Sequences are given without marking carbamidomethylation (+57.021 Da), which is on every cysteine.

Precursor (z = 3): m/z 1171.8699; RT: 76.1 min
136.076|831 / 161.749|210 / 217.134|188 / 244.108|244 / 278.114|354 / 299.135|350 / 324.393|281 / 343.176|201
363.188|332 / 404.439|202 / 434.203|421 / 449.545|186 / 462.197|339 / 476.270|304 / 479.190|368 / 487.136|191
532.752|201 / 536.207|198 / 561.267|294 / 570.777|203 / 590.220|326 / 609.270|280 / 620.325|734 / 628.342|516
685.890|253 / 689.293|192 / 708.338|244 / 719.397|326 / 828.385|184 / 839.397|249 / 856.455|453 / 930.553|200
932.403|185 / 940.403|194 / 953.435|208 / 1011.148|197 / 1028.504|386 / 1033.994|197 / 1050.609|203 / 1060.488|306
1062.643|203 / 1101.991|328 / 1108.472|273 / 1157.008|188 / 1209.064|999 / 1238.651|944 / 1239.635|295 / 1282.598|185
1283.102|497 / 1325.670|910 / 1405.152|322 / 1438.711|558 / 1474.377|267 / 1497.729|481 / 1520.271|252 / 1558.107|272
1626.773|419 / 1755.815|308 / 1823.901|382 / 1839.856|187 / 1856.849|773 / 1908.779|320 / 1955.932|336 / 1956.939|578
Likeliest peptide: GSYNGQVGWFPSNYVTEEGDSPLGDHVGSLSEK isolated at M+1
Reliability: fairly high, 90%
Chemical formula: C154H222N40O55 | Monoisotopic mass: 3511.5804 Da | Organism: Homo sapiens
Identified fragments: 136.08 imm Y, 244.11 GW internal, 278.11 YN internal, 299.14 PSN internal, 343.18 VGW internal, 363.19 y3, 462.20 PSNY internal, 476.27 y4, 479.19 b5, 561.27 PSNYV internal, 590.22 b6-NH3, 620.33 y6, 689.29 b7-NH3, 719.40 y7, 856.46 y8, 932.40 b9-NH3, 1028.50 y10, 1209.06 y23++, 1238.65 y12, 1282.60 y24++, 1283.10 y24++ isotope, 1325.67 y13, 1497.73 y15, 1626.77 y16, 1755.82 y17, 1839.86 y18-NH3, 1856.85 y18, 1955.93 y19, 1956.94 y19 isotope

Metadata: The sample was sourced from Homo sapiens. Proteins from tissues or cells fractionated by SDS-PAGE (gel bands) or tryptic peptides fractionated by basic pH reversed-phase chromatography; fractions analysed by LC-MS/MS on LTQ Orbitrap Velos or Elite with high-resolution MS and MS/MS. Recorded for this sample: clinical group: histologically normal; time: adult; material: natural killer cells; extract: SDS-PAGE gel protein fractionation; method: gel fractionation, LTQ Orbitrap Elite; fraction: 15. The enzyme used for digestion was trypsin. Which fragmentation method? HCD.